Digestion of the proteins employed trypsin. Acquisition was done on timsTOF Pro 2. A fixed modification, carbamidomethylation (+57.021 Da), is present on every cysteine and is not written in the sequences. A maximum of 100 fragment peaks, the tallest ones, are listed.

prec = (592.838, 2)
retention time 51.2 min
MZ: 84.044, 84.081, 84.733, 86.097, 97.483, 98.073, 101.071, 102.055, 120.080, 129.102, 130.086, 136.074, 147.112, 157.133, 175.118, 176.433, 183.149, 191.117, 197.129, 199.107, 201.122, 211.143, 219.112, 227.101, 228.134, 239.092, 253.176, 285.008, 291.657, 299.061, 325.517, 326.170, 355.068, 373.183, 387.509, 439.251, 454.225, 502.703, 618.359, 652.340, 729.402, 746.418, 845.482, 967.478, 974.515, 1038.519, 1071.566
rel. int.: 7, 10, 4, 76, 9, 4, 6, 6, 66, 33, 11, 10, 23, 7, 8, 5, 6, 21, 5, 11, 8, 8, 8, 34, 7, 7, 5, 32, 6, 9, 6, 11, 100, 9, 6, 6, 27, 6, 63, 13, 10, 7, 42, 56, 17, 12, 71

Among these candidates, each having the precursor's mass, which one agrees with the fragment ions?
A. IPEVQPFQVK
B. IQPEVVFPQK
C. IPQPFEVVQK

A
b and y ions matched to peaks: 8 for A, 3 for B and 4 for C.

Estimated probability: 0.99
Peak assignments: immonium L/I (86.10), y9 (1071.57), immonium F (120.08), y5 (618.36), y7 (845.48), internal-PE (227.10), y1-18 (129.10), internal-PEVQ (454.23), y1 (147.11), y8 (974.52), internal-PE-28 (199.11), y1-17 (130.09), internal-PEV (326.17), immonium K-17 (84.08), internal-QPF (373.18), b2 (211.14), y6 (746.42), internal-VQ (228.13), immonium E-18 (84.04), b4 (439.25), immonium E (102.06), a2 (183.15), immonium Q (101.07)